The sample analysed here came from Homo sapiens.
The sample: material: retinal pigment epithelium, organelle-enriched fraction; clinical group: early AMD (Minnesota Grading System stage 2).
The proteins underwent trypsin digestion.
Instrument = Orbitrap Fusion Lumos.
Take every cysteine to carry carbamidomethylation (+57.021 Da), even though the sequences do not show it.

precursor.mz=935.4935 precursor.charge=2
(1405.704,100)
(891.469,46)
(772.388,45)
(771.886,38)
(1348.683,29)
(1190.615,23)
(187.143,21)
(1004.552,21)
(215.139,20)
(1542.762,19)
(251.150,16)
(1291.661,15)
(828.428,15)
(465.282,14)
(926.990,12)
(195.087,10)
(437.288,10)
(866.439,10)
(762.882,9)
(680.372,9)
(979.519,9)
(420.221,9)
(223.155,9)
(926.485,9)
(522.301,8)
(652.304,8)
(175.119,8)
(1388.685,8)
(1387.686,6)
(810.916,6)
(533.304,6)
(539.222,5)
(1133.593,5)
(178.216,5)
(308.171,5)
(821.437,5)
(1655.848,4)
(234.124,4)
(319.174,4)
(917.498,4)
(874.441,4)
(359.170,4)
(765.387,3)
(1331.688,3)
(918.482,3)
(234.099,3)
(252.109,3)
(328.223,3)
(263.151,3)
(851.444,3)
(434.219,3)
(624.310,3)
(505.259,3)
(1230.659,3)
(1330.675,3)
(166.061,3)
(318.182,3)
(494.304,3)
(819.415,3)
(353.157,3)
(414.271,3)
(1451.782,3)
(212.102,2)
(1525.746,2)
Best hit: TILHGGTGELPNFITGSR [confident, 99%]
PTMs: none; Calculated monoisotopic mass: 1868.9745 Da; Error: -1.1 ppm; Intensity explained: 89%; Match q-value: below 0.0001; Protein match: Aryl-hydrocarbon-interacting protein-like 1 (AIPL1, Q9NZN9); Position in protein: 15-32; Observed mass: 1868.972 Da
Annotated peaks: 175.12 [y(1)] | 187.14 [a(2)] | 195.09 [int(HG)] | 212.10 [int(PN)] | 215.14 [b(2)] | 223.16 [int(LH-CO)] | 251.15 [int(LH)] | 252.11 [int(HGG)] | 308.17 [int(LHG)] | 319.17 [y(3)] | 328.22 [b(3)] | 353.16 [int(HGGT)] | 359.17 [int(PNF)] | 420.22 [y(4)] | 437.29 [a(4)] | 465.28 [b(4)] | 494.30 [a(5)] | 522.30 [b(5)] | 533.30 [y(5)] | 680.37 [b(7)] | 762.88 [y(15)-H2O 2+] | 771.89 [y(15) 2+] | 772.39 [y(15) 2+ 13C] | 819.42 [y(16)-H2O 2+] | 828.43 [y(16) 2+] | 866.44 [b(9)] | 874.44 [y(8)-NH3] | 891.47 [y(8)] | 926.49 [parent-H2O 2+] | 926.99 [parent-H2O 2+ 13C] | 979.52 [b(10)] | 1004.55 [y(9)] | 1133.59 [y(10)] | 1190.62 [b(12)] | 1291.66 [y(12)] | 1330.68 [y(13)-H2O] | 1331.69 [y(13)-H2O 13C] | 1348.68 [y(13)] | 1387.69 [y(14)-H2O] | 1388.69 [y(14)-NH3] | 1405.70 [y(14)] | 1525.75 [y(15)-NH3] | 1542.76 [y(15)] | 1655.85 [y(16)]